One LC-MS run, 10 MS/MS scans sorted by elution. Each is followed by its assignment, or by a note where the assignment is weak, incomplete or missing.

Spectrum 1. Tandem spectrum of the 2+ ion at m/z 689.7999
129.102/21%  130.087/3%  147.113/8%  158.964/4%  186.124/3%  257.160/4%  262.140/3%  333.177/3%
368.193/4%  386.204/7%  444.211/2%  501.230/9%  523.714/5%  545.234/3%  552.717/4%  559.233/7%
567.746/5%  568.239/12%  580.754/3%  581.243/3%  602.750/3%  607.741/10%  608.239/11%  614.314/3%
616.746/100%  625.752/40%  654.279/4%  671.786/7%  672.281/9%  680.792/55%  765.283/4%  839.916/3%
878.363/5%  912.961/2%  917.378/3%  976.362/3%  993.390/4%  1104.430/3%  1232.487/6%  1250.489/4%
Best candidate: none found

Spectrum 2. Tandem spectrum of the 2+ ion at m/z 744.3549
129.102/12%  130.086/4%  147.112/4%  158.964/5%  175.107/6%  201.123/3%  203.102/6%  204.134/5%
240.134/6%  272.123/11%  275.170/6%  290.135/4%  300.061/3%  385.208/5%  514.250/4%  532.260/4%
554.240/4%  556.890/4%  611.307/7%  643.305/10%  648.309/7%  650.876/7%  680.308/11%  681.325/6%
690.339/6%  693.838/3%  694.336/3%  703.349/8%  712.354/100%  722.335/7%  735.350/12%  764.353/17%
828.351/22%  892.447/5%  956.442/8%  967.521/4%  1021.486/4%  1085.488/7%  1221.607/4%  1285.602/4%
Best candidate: TTSLEKPSEAM(+15.99)AGK plus a sodium ion in place of a proton (+21.982 Da), site not determined 85%
Marked peaks:
712.354 prec-64^2
828.351 y8
764.353 y8-64
735.350 prec-18^2
129.102 y1-18
272.123 b3-18
643.305 y12^2
956.442 y9
611.307 y12-64^2
1085.488 y10
275.170 y3
175.107 a2
203.102 b2
385.208 b4-18
204.134 y2
892.447 y9-64
130.086 y1-17
290.135 b3
1021.486 y10-64
147.112 y1
1285.602 y12
1221.607 y12-64
514.250 b5-18
532.260 b5

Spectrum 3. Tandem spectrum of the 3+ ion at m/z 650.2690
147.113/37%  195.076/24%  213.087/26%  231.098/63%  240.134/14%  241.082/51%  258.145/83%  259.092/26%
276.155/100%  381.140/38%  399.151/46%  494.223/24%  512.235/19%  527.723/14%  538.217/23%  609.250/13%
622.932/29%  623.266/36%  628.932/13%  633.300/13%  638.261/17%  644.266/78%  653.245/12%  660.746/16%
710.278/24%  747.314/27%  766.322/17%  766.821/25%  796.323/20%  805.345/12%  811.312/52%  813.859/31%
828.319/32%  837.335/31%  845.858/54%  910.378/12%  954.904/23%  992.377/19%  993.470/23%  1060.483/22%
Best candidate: EEGTLVDEDKGTDM(+15.99)DEK and a sodium ion in place of a proton (+21.982 Da), position not fixed by the fragments 90%
Marked peaks:
276.155 y2
258.145 y2-18
644.266 prec-18^3
231.098 a2
845.858 y15^2
811.312 y7
241.082 b2-18
399.151 b4-18
147.113 y1
828.319 b15-18^2
813.859 y15-64^2
747.314 y7-64
259.092 b2
766.821 y13^2
710.278 y12^2
538.217 y4
512.235 b5-18
992.377 b9-18
766.322 b7
660.746 y11^2
527.723 y9^2
628.932 prec-64^3
653.245 y5
910.378 y16^2

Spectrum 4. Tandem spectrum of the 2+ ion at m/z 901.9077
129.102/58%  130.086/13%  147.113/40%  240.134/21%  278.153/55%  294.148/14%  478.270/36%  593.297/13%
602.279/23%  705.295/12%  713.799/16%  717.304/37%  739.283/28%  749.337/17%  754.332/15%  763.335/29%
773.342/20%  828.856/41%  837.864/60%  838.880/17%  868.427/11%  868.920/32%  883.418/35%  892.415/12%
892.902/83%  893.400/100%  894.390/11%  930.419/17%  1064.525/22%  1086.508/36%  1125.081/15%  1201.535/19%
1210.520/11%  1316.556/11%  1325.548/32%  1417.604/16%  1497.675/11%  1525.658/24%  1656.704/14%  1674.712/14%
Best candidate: KEQTDDGVSVEDTVMK with a sodium ion in place of a proton (+21.982 Da) (unlocalised) 90%
Marked peaks:
893.400 prec-17^2
892.902 prec-18^2
837.864 y15^2
129.102 y1-18
278.153 y2
828.856 b15^2
147.113 y1
717.304 b6
478.270 y4
1086.508 y10
1325.548 b12
763.335 b14^2
1525.658 b14
602.279 b5
240.134 b2-18
773.342 y14^2
1201.535 y11
930.419 y8
713.799 b13^2
1417.604 y13
754.332 b14-18^2
1656.704 b15
1674.712 y15
593.297 y5
130.086 y1-17
1497.675 a14
1210.520 b11
1316.556 y12

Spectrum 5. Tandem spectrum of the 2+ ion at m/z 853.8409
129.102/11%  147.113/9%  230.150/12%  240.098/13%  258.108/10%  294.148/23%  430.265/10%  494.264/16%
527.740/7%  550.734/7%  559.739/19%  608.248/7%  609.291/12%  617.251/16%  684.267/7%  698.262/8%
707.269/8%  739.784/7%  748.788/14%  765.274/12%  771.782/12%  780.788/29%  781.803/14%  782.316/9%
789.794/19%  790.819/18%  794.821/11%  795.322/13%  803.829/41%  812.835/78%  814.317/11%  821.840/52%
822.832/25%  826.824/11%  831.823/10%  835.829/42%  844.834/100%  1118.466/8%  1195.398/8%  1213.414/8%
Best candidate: none found

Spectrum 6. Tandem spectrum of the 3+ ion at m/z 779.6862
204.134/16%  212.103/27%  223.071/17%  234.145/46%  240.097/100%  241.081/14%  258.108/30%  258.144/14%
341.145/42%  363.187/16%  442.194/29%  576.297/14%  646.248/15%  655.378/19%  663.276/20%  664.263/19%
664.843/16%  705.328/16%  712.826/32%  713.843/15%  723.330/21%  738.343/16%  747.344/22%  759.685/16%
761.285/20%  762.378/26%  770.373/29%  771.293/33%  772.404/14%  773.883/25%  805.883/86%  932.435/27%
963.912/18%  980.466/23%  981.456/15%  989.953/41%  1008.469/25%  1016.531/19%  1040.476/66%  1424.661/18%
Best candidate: EQTDD(-18.01)GVSVEDTVM(+15.99)KENVESK 80%; alternatively EQTD(-18.01)DGVSVEDTVM(+15.99)KENVESK 5%
Same sequence; the site is what is uncertain.
Marked peaks for the leading candidate:
240.097 b2-18
805.883 y14^2
1040.476 y19^2
234.145 y2
341.145 b3-18
989.953 y18^2
712.826 y12^2
258.108 b2
932.435 y17^2
762.378 y13^2
773.883 y14-64^2
1008.469 y19-64^2
980.466 y8
1424.661 y12
363.187 y3
705.328 y6
576.297 y5
258.144 int. KE
241.081 b2-17

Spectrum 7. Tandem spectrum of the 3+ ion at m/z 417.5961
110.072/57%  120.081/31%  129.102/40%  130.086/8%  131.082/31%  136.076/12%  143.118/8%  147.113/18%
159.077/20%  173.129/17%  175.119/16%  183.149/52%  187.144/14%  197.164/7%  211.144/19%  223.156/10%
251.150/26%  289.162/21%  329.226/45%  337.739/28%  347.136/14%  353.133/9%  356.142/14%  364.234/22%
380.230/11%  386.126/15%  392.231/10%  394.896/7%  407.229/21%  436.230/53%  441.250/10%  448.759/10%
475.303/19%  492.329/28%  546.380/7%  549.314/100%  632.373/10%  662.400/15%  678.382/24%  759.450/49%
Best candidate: KLLHPILFGGR 99%
Marked peaks:
549.314 y5
110.072 imm. H
436.230 y4
183.149 int. PI-28
759.450 y7
120.081 imm. F
492.329 b4
251.150 int. LH
364.234 int. LLH
289.162 y3
211.144 int. PI
475.303 b4-17
175.119 y1
662.400 y6
380.230 y7^2
223.156 int. LH-28
448.759 y8^2

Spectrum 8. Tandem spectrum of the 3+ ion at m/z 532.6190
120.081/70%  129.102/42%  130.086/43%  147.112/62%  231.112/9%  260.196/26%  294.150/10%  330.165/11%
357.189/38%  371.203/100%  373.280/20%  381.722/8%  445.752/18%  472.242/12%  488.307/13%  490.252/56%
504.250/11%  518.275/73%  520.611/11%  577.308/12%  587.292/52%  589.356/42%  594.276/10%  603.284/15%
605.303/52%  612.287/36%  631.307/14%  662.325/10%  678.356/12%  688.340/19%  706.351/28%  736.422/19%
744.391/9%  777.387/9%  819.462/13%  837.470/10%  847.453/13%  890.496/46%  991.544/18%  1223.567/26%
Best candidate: RVDFSTAT(-18.01)FTDILK 90%
Marked peaks:
371.203 b3
518.275 b4
120.081 b2-17^2
147.112 y1
605.303 b5
587.292 b5-18
890.496 y8
130.086 y1-17
589.356 y5
129.102 y1-18
612.287 b11^2
706.351 b6
1223.567 b11
260.196 y2
373.280 y3
688.340 b6-18
736.422 y6
991.544 y9
445.752 y8^2
603.284 b11-18^2
488.307 y4
819.462 y7
577.308 a5
678.356 a6
504.250 b9^2
330.165 int. TDI
294.150 b5-18^2
662.325 y12-17^2
231.112 int. T(-18.01)F
777.387 b7

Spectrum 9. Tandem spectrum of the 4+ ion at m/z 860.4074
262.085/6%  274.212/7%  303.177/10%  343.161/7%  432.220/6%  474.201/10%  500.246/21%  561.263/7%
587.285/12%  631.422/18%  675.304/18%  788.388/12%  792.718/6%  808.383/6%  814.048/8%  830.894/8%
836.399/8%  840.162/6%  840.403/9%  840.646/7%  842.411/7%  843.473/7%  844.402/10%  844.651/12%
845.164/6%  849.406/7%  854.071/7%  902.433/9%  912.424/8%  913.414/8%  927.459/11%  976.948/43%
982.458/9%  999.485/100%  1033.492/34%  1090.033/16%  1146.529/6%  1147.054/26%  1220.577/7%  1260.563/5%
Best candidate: unassigned

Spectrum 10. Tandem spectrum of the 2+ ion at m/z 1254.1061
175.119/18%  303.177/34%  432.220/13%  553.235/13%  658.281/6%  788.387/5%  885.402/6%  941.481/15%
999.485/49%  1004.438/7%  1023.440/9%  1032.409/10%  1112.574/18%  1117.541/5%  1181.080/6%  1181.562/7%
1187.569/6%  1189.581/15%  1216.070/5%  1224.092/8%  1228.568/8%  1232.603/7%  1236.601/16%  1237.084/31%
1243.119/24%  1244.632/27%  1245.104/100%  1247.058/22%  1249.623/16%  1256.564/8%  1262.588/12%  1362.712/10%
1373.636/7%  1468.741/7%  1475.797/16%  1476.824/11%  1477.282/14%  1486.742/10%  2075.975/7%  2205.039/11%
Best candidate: EQQNAFYEILHLPNLNEEQR with a sodium ion in place of a proton (+21.982 Da); the site is not settled 90%
Marked peaks:
1245.104 prec-18^2
999.485 y8
303.177 y2
1112.574 y9
175.119 y1
1249.623 y10
1475.797 y12
1189.581 y19^2
432.220 y3
553.235 b5-18
2205.039 b18
1362.712 y11
1032.409 b8
1232.603 y10-17
2075.975 b17
1181.080 y19-17^2
658.281 y5-17
885.402 y7-17
788.387 y6

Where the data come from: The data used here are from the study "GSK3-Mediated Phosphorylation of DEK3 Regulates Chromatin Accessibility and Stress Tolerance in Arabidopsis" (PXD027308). Material from Arabidopsis thaliana was analysed. Digestion enzyme: trypsin. Setup: Q Exactive, HCD.